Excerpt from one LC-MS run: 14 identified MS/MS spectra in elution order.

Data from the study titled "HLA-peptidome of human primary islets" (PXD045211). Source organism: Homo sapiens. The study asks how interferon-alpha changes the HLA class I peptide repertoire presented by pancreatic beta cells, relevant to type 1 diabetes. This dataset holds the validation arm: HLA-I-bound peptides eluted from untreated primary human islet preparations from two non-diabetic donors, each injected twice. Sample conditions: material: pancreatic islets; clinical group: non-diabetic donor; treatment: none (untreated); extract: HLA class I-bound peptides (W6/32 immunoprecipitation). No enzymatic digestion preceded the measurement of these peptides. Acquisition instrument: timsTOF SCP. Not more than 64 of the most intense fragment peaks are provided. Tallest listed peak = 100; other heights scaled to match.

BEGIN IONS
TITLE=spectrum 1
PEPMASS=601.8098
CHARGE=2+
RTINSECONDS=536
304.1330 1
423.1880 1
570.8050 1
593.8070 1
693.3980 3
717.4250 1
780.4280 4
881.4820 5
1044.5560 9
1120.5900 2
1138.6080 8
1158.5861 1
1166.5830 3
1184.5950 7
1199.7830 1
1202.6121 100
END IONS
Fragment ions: 693.3980: y6; 780.4280: y7 +S; 881.4820: y8 +T; 1044.5560: y9 +Y; 423.1880: b4; 304.1330: b3-18; 1202.6121: parent
Match: GTYTSSM[Oxidation]ALKK 0.90

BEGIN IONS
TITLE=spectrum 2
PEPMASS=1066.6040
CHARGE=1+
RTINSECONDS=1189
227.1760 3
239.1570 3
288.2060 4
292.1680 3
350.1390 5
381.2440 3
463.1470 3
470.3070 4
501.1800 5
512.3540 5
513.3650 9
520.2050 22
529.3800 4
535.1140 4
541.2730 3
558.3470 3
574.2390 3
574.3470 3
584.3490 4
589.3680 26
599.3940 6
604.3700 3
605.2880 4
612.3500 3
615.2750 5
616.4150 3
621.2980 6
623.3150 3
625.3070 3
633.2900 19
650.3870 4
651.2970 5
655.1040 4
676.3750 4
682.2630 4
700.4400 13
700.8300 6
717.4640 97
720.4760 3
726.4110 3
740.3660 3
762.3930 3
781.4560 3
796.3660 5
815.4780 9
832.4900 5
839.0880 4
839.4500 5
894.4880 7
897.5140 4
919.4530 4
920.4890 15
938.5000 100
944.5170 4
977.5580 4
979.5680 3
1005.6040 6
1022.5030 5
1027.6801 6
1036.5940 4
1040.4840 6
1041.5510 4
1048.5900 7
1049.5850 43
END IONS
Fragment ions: 529.3800: y4; 616.4150: y5 +S; 717.4640: y6 +T; 832.4900: y7 +D; 979.5680: y8 +F; 350.1390: b3 +SFD; 651.2970: b6 +TSL; 920.4890: b8 +IR; 512.3540: y4-17; 599.3940: y5-17; 700.4400: y6-17; 815.4780: y7-17; 520.2050: b5-18; 633.2900: b6-18; 1048.5900: parent-18; 1049.5850: parent-17; 227.1760: int LI; 470.3070: int SLIR
Match: SFDTSLIRK 0.99

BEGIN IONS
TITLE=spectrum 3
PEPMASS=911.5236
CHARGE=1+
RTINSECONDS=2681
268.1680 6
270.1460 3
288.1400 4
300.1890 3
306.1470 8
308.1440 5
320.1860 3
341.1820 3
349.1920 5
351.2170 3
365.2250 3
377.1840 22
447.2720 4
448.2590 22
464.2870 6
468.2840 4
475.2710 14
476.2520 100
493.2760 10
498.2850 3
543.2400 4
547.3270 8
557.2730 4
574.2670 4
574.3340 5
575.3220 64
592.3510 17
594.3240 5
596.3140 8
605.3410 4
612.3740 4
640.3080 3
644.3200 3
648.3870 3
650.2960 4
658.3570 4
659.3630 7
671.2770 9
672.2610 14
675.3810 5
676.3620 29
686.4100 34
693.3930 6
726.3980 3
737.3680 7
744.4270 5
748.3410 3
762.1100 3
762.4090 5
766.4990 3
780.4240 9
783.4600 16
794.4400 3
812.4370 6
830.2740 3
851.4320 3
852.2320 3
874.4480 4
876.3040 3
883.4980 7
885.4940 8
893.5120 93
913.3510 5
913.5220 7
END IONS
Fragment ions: 320.1860: y3 +TSL; 686.4100: y7; 783.4600: y8 +P; 493.2760: b5; 592.3510: b6 +V; 693.3930: b7 +T; 780.4240: b8 +S; 377.1840: b4-17; 475.2710: b5-18; 476.2520: b5-17; 574.3340: b6-18; 575.3220: b6-17; 675.3810: b7-18; 676.3620: b7-17; 762.4090: b8-18; 893.5120: parent-18; 268.1680: int PAV; 300.1890: int VVT; 464.2870: int PPAVV; 468.2840: int PAVVT
Match: QPPAVVTSL 0.99

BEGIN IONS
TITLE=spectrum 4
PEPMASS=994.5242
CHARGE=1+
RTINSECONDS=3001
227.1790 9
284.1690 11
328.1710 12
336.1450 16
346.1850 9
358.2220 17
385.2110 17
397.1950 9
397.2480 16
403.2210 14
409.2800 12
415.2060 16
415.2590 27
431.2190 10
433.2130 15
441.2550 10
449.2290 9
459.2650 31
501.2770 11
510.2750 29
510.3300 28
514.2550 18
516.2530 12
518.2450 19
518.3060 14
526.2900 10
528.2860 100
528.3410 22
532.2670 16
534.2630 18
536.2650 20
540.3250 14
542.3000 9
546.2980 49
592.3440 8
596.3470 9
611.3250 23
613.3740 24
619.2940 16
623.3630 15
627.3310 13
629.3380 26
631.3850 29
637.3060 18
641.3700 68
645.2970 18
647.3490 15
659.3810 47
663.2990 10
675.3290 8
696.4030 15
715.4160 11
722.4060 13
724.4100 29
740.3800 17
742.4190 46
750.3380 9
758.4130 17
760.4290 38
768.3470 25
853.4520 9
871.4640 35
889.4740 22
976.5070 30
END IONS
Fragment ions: 336.1450: y3 +TES; 449.2290: y4 +L; 536.2650: y5 +S; 637.3060: y6 +T; 768.3470: y7 +M; 227.1790: b2 +LL; 358.2220: b3 +M; 459.2650: b4 +T; 546.2980: b5 +S; 659.3810: b6 +L; 760.4290: b7 +T; 889.4740: b8 +E; 431.2190: y4-18; 518.2450: y5-18; 619.2940: y6-18; 750.3380: y7-18; 441.2550: b4-18; 528.2860: b5-18; 641.3700: b6-18; 742.4190: b7-18; 871.4640: b8-18; 518.3060: a5; 631.3850: a6; 976.5070: parent-18; 328.1710: int LMT-18; 346.1850: int LMT; 403.2210: int TSLT; 433.2130: int LMTS
Match: LLMTSLTES 0.99

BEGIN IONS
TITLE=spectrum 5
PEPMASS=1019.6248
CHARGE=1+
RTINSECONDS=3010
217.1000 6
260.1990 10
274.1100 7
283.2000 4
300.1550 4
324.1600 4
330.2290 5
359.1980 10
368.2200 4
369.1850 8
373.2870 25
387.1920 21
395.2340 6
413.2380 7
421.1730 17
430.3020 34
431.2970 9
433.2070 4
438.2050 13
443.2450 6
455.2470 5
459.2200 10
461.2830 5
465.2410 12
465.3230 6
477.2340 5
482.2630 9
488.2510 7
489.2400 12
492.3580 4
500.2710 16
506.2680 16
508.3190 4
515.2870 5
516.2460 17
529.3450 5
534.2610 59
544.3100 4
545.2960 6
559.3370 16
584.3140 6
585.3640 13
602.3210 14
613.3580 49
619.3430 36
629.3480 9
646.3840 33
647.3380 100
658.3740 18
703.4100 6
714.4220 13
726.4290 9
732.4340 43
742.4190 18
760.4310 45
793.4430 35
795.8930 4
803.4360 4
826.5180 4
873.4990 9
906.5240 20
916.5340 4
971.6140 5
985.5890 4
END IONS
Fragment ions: 260.1990: y2 +IK; 373.2870: y3 +L; 430.3020: y4 +G; 559.3370: y5 +E; 646.3840: y6 +S; 793.4430: y7 +F; 906.5240: y8 +L; 461.2830: b4; 647.3380: b6 +EG; 760.4310: b7 +L; 873.4990: b8 +I; 629.3480: b6-18; 742.4190: b7-18; 619.3430: a6; 732.4340: a7; 300.1550: int EGL; 387.1920: int SEGL; 413.2380: int EGLI; 421.1730: int FSEG; 477.2340: int LFSE
Match: ILFSEGLIK 0.95

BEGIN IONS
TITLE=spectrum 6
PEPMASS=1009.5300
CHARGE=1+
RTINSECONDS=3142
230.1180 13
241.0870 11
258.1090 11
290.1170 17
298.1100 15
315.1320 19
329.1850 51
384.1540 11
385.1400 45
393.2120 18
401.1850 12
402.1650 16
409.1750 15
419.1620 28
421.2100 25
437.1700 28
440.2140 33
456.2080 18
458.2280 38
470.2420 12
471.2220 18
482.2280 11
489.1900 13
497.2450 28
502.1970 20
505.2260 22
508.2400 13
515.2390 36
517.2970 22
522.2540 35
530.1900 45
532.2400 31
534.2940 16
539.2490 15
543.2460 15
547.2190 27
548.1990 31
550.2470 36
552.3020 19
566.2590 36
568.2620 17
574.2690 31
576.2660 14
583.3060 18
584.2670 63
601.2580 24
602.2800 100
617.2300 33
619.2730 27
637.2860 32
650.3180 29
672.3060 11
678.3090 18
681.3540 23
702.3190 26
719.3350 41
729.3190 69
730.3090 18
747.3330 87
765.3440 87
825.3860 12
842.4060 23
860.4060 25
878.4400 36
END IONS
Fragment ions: 552.3020: y5; 681.3540: y6 +E; 329.1850: b3 +SLQ; 458.2280: b4 +E; 515.2390: b5 +G; 602.2800: b6 +S; 765.3440: b7 +Y; 878.4400: b8 +L; 534.2940: y5-18; 440.2140: b4-18; 497.2450: b5-18; 584.2670: b6-18; 747.3330: b7-18; 860.4060: b8-18; 315.1320: int QEG; 402.1650: int QEGS; 421.2100: int GSYL; 437.1700: int EGSY
Match: SLQEGSYLL 0.98

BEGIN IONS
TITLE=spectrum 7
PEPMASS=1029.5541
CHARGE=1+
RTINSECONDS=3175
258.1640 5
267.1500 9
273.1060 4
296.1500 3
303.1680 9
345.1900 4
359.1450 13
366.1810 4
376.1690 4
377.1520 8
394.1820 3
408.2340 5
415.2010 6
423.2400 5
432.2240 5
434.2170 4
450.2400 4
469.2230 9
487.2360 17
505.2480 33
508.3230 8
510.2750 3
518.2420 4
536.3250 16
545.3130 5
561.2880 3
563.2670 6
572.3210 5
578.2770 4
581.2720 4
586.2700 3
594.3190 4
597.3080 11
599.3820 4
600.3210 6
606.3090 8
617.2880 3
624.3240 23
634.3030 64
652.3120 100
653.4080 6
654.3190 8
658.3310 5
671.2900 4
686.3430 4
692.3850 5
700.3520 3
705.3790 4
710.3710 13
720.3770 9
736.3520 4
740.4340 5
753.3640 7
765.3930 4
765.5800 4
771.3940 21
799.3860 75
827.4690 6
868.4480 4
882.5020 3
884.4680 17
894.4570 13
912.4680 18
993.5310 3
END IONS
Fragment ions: 653.4080: y5; 740.4340: y6 +S; 827.4690: y7 +S; 377.1520: b4; 505.2480: b5 +K; 652.3120: b6 +F; 799.3860: b7 +F; 912.4680: b8 +L; 359.1450: b4-18; 487.2360: b5-18; 634.3030: b6-18; 894.4570: b8-18; 624.3240: a6; 771.3940: a7; 884.4680: a8; 303.1680: int SSK; 408.2340: int FFL; 423.2400: int KFF; 450.2400: int SSKF; 510.2750: int SKFF; 536.3250: int KFFL
Match: AMSSKFFLV 0.99

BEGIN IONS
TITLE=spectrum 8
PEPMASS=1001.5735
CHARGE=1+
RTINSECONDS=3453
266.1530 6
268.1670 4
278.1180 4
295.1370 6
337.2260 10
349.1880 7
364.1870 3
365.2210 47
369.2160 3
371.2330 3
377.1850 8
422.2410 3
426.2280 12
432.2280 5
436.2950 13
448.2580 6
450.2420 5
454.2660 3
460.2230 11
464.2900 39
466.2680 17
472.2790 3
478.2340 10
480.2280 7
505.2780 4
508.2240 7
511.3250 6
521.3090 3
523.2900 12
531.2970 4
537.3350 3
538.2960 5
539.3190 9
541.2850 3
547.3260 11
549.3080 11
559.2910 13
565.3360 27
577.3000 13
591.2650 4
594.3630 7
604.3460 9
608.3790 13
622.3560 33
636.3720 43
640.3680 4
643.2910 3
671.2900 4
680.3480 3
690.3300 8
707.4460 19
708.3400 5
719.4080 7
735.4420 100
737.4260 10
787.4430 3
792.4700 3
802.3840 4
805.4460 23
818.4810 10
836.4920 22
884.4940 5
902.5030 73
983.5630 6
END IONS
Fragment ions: 538.2960: y5; 805.4460: y8 +PAV; 902.5030: y9 +P; 365.2210: b4; 464.2900: b5 +V; 565.3360: b6 +T; 622.3560: b7 +G; 735.4420: b8 +I; 836.4920: b9 +T; 787.4430: y8-18; 884.4940: y9-18; 547.3260: b6-18; 604.3460: b7-18; 818.4810: b9-18; 337.2260: a4; 436.2950: a5; 537.3350: a6; 594.3630: a7; 707.4460: a8; 983.5630: parent-18; 266.1530: int PPA; 268.1670: int PAV; 369.2160: int PAVT; 371.2330: int VTGI; 466.2680: int PPAVT; 523.2900: int PPAVTG; 539.3190: int PAVTGI
Match: VPPAVTGITF 0.99
Likely co-fragmented peptide: TVYGGVMYI, charge 1, m/z 1002.51; its peaks: 364.1870: b3; 478.2340: b5; 577.3000: b6; 708.3400: b7; 802.3840: y7

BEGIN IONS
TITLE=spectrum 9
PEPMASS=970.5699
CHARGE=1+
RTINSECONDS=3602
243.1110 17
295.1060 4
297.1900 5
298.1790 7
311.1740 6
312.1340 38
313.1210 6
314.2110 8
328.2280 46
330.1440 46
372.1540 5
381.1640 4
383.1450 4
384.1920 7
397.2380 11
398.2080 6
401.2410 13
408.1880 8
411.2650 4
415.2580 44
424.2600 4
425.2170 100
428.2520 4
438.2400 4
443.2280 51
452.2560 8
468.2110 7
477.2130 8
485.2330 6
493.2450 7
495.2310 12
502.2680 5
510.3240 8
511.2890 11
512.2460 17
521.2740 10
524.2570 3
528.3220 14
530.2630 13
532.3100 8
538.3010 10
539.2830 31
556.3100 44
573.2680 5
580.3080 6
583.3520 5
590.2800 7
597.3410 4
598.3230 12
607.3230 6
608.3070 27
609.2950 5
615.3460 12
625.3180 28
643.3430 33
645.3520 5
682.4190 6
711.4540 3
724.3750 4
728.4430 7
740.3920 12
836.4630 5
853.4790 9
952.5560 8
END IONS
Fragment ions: 328.2280: y3 +PLV; 415.2580: y4 +S; 528.3220: y5 +L; 728.4430: y7 +SL; 243.1110: b2 +NQ; 330.1440: b3 +S; 443.2280: b4 +L; 556.3100: b5 +L; 643.3430: b6 +S; 740.3920: b7 +P; 853.4790: b8 +L; 397.2380: y4-18; 510.3240: y5-18; 425.2170: b4-18; 538.3010: b5-18; 539.2830: b5-17; 625.3180: b6-18; 836.4630: b8-17; 615.3460: a6; 952.5560: parent-18; 298.1790: int LSP; 314.2110: int SLL; 401.2410: int SLLS; 411.2650: int LLSP
Match: NQSLLSPLV 0.99

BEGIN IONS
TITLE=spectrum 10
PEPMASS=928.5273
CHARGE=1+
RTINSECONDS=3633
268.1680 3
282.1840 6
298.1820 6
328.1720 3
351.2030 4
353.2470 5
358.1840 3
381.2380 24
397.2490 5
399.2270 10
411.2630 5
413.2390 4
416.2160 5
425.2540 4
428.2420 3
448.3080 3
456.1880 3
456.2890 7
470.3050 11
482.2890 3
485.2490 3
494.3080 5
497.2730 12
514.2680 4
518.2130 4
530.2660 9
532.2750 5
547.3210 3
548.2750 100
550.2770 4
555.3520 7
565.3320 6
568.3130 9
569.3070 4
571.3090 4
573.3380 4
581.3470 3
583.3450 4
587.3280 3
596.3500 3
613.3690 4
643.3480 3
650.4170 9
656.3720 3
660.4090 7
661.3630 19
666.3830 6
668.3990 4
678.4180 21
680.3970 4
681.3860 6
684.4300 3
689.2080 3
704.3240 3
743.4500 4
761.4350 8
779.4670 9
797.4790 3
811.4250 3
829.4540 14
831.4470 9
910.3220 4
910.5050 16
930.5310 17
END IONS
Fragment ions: 548.2750: y5; 661.3630: y6 +L; 829.4540: y8 +PA; 268.1680: b3 +VPA; 381.2380: b4 +L; 565.3320: b6 +PS; 678.4180: b7 +L; 779.4670: b8 +T; 530.2660: y5-18; 643.3480: y6-18; 811.4250: y8-18; 547.3210: b6-18; 660.4090: b7-18; 761.4350: b8-18; 650.4170: a7; 910.5050: parent-18; 282.1840: int PAL; 399.2270: int PSLT; 411.2630: int LPSL
Match: VPALPSLTM 0.99

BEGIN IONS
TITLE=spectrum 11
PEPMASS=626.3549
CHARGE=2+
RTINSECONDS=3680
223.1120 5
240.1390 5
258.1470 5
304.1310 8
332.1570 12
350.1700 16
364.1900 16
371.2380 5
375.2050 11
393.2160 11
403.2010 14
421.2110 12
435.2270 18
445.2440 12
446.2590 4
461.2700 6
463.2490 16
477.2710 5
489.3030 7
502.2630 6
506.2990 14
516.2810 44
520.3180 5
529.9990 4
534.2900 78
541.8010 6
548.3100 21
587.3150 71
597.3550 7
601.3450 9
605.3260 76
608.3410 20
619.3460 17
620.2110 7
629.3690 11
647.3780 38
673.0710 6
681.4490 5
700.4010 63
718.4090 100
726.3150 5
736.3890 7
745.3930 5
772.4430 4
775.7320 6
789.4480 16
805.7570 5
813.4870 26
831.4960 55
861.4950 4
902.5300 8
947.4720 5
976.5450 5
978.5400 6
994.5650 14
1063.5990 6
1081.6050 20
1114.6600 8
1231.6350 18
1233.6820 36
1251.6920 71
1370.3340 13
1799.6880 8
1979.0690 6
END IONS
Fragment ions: 364.1900: y3 +ITM; 647.3780: y6 +LLG; 421.2110: b4; 534.2900: b5 +I; 605.3260: b6 +A; 718.4090: b7 +L; 831.4960: b8 +L; 629.3690: y6-18; 304.1310: b3-18; 403.2010: b4-18; 516.2810: b5-18; 587.3150: b6-18; 700.4010: b7-18; 813.4870: b8-18; 393.2160: a4; 506.2990: a5; 1251.6920: parent; 258.1470: int ASV
Match: YASVIALLGITM 0.99

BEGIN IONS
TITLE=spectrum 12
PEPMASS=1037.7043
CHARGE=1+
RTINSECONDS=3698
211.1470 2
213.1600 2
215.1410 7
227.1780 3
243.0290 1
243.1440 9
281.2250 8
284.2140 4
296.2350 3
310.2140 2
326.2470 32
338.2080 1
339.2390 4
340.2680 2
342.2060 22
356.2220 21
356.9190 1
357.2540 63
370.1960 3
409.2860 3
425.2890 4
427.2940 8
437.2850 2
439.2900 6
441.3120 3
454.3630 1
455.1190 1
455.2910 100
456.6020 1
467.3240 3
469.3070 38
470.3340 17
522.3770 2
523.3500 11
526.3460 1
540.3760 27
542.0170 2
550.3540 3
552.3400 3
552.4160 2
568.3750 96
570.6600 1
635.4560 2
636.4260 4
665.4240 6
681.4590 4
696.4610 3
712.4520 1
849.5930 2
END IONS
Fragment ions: 357.2540: y3 +PLK; 470.3340: y4 +I; 712.4520: y6 +EL; 213.1600: b2 +IV; 326.2470: b3 +L; 455.2910: b4 +E; 568.3750: b5 +L; 681.4590: b6 +I; 339.2390: y3-18; 437.2850: b4-18; 550.3540: b5-18; 427.2940: a4; 540.3760: a5; 211.1470: int IP; 227.1780: int LI; 338.2080: int LEL-18; 342.2060: int VLE; 356.2220: int LEL; 469.3070: int LELI
Match: IVLELIPLK 0.99

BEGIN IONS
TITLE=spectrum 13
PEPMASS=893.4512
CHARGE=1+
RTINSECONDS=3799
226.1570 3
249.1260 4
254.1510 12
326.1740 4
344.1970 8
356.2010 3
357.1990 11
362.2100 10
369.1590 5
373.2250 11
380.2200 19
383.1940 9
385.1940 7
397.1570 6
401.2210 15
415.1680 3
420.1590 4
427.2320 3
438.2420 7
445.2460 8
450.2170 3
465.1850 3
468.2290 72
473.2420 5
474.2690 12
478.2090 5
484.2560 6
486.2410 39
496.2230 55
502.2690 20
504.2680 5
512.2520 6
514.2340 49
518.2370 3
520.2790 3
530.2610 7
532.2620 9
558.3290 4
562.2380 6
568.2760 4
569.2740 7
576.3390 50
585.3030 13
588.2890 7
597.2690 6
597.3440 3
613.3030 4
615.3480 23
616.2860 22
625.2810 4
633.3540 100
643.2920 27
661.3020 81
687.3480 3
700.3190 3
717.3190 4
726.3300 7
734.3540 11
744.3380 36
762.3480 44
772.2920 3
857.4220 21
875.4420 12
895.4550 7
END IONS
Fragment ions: 380.2200: y3 +FTL; 576.3390: y5 +PV; 633.3540: y6 +G; 415.1680: b4; 514.2340: b5 +V; 661.3020: b6 +F; 762.3480: b7 +T; 362.2100: y3-18; 558.3290: y5-18; 615.3480: y6-18; 397.1570: b4-18; 496.2230: b5-18; 643.2920: b6-18; 744.3380: b7-18; 486.2410: a5; 734.3540: a7; 875.4420: parent-18; 249.1260: int FT; 254.1510: int GPV; 344.1970: int PVF; 385.1940: int MGPV; 401.2210: int GPVF; 445.2460: int PVFT
Match: EMGPVFTL 0.99

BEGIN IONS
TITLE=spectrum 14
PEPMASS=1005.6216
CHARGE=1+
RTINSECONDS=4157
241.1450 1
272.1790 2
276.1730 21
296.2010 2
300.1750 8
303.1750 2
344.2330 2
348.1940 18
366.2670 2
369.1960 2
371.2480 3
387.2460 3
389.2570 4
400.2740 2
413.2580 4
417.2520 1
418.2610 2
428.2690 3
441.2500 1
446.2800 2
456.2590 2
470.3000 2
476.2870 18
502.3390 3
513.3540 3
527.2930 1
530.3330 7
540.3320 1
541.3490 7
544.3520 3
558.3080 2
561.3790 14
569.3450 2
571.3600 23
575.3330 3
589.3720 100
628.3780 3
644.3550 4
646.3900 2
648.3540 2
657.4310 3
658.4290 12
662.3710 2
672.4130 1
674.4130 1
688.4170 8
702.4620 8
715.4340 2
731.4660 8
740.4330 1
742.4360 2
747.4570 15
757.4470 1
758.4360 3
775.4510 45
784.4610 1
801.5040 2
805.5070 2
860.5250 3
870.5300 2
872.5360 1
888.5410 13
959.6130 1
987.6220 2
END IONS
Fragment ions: 417.2520: y3 +WLV; 530.3330: y4 +I; 658.4290: y5 +K; 805.5070: y6 +F; 348.1940: b3 +SLF; 476.2870: b4 +K; 589.3720: b5 +I; 775.4510: b6 +W; 888.5410: b7 +L; 571.3600: b5-18; 757.4470: b6-18; 758.4360: b6-17; 870.5300: b7-18; 561.3790: a5; 747.4570: a6; 987.6220: parent-18; 272.1790: int IW-28; 276.1730: int FK; 300.1750: int IW; 389.2570: int LFK; 413.2580: int IWL; 428.2690: int KIW; 502.3390: int LFKI; 541.3490: int KIWL; 575.3330: int FKIW
Match: SLFKIWLV 0.99